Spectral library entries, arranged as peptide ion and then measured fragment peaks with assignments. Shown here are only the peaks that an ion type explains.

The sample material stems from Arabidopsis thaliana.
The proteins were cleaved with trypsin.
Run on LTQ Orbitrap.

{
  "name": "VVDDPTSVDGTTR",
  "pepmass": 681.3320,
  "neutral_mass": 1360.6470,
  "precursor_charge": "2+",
  "peak_list": [
  {"mz": 171.149, "intensity": 624, "label": "a2"},
  {"mz": 199.144, "intensity": 297, "label": "b2"},
  {"mz": 314.172, "intensity": 66, "label": "b3"},
  {"mz": 330.131, "intensity": 67, "label": "internal-VDD"},
  {"mz": 429.197, "intensity": 109, "label": "b4"},
  {"mz": 434.237, "intensity": 260, "label": "y4"},
  {"mz": 467.236, "intensity": 243, "label": "y9++"},
  {"mz": 549.263, "intensity": 144, "label": "y5"},
  {"mz": 648.334, "intensity": 94, "label": "y6"},
  {"mz": 735.364, "intensity": 175, "label": "y7"},
  {"mz": 836.409, "intensity": 204, "label": "y8"},
  {"mz": 933.463, "intensity": 999, "label": "y9"},
  {"mz": 1048.496, "intensity": 179, "label": "y10"},
  {"mz": 1163.514, "intensity": 526, "label": "y11"}
]
}
Estimated confidence: secure

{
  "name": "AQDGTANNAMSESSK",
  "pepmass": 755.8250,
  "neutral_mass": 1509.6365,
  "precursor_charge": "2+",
  "peak_list": [
  {"mz": 183.077, "intensity": 509, "label": "b2-NH3"},
  {"mz": 200.103, "intensity": 936, "label": "b2"},
  {"mz": 234.143, "intensity": 282, "label": "y2"},
  {"mz": 315.128, "intensity": 452, "label": "b3"},
  {"mz": 321.177, "intensity": 575, "label": "y3"},
  {"mz": 450.224, "intensity": 364, "label": "y4"},
  {"mz": 537.252, "intensity": 857, "label": "y5"},
  {"mz": 668.291, "intensity": 857, "label": "y6"},
  {"mz": 739.330, "intensity": 704, "label": "y7"},
  {"mz": 747.322, "intensity": 343, "label": "p-NH3++"},
  {"mz": 853.377, "intensity": 824, "label": "y8"},
  {"mz": 967.414, "intensity": 985, "label": "y9"},
  {"mz": 1038.455, "intensity": 999, "label": "y10"},
  {"mz": 1139.489, "intensity": 499, "label": "y11"},
  {"mz": 1196.515, "intensity": 727, "label": "y12"},
  {"mz": 1311.541, "intensity": 693, "label": "y13"}
]
}
Estimated confidence: secure